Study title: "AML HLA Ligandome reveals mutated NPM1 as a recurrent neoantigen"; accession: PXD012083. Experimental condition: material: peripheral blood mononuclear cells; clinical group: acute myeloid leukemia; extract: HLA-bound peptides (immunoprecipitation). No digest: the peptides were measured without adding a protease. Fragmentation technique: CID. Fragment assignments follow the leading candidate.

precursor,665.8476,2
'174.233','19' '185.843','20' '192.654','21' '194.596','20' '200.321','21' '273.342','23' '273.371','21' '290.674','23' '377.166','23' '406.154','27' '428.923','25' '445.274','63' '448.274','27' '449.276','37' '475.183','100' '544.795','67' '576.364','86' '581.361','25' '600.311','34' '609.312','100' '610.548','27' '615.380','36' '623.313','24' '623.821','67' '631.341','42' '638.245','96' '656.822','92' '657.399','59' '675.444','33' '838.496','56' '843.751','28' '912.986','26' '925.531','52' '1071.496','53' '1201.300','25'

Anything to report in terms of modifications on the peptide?
Yes. Reportable: acetylation on the N-terminus.

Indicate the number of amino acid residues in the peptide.
It contains 11 residues.

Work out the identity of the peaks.
406.154 b3, 445.274 int. KSTK, 448.274 y4, 475.183 b4-H2O, 544.795 y9++, 576.364 y5, 600.311 b10++, 609.312 y10++, 638.245 b5-H2O, 675.444 y6, 838.496 y7, 925.531 y8, 1071.496 b9

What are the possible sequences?
[Acetyl]-AEYSYVKSTKL, probability 99%

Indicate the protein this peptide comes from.
Protein FRG1 (FRG1, Q14331), residues 2 to 12.